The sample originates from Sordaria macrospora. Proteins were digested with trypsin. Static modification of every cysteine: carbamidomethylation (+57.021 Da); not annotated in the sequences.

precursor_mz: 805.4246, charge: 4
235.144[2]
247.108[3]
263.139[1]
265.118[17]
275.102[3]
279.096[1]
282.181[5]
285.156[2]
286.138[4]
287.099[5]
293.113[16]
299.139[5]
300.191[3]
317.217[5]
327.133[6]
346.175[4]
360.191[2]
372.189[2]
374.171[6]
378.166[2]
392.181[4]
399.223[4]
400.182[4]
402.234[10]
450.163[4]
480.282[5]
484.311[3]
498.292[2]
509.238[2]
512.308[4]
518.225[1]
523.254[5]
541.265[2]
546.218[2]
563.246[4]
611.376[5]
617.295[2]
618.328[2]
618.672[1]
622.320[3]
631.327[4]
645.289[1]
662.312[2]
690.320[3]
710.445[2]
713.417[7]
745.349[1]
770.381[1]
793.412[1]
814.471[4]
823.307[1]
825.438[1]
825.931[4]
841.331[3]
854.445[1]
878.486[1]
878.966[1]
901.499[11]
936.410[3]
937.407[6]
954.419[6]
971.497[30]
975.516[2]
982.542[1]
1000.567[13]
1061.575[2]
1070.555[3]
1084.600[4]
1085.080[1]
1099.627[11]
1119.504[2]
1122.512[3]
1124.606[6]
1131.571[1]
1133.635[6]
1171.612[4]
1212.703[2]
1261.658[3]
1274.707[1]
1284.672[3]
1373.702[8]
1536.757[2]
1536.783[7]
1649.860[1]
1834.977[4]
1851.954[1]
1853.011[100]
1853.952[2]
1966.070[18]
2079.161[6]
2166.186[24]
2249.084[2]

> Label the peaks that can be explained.
235.144 int. YV-CO
263.139 int. YV
265.118 a2+
275.102 b2-H2O+
279.096 int. YD
285.156 int. GNI
287.099 int. DGN
293.113 b2+
300.191 y3-NH3+
317.217 y3+
374.171 b3-H2O+
378.166 int. VYD
392.181 b3+
400.182 int. DGNI
450.163 int. YDGN
480.282 y4+
618.328 y17+++
841.331 b7+
936.410 b8-H2O+
954.419 b8+
1061.575 y9+
1070.555 b20-H2O++
1122.512 b10-H2O+
1124.606 y21-NH3++
1274.707 y11+
1536.783 b28++
1834.977 y17-H2O+
1853.011 y17+
1966.070 y18+
2079.161 y19+
2166.186 y20+

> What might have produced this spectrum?
EYVYDGNIVSIIPGSSHLGRPLEEIYLGK, confident

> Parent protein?
Uncharacterized protein (SMACR_02572, A0A8S8ZU20), residues 125 to 153.

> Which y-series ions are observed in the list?
y3, y4, y9, y11, y17, y18, y19 and y20.